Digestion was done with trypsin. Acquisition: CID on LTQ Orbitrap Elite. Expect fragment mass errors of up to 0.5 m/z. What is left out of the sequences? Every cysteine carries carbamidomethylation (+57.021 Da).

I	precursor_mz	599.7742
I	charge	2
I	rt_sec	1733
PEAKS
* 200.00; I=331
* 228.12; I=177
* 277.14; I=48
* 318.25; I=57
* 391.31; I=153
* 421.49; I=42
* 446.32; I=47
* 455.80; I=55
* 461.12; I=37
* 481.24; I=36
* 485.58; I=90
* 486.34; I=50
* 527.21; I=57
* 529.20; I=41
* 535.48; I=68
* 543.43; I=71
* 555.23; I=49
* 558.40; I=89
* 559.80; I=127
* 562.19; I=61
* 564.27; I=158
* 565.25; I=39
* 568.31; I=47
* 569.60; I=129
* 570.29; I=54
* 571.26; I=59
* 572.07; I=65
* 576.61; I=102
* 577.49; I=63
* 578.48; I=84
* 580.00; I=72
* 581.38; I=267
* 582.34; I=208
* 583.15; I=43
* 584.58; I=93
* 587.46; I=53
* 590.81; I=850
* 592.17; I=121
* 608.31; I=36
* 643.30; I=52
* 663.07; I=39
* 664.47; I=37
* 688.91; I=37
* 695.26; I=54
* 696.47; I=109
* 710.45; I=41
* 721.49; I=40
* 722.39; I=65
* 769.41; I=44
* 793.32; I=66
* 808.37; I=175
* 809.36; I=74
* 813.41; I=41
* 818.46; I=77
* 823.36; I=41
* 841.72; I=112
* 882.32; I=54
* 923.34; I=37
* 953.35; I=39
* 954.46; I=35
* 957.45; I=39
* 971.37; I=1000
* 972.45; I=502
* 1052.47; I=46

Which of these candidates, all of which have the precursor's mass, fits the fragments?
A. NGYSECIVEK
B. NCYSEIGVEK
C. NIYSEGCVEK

Option C. b and y ion matches: 2 for A, 2 for B and 11 for C.

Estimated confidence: 0.99
Ions assigned:
200.00 → a2
228.12 → b2
391.31 → b3
461.12 → b4-NH3
590.81 → p-H2O++
592.17 → y5
664.47 → b6
808.37 → y7
809.36 → y7 M+1
923.34 → b8
953.35 → y8-H2O
971.37 → y8
972.45 → y8 M+1
1052.47 → b9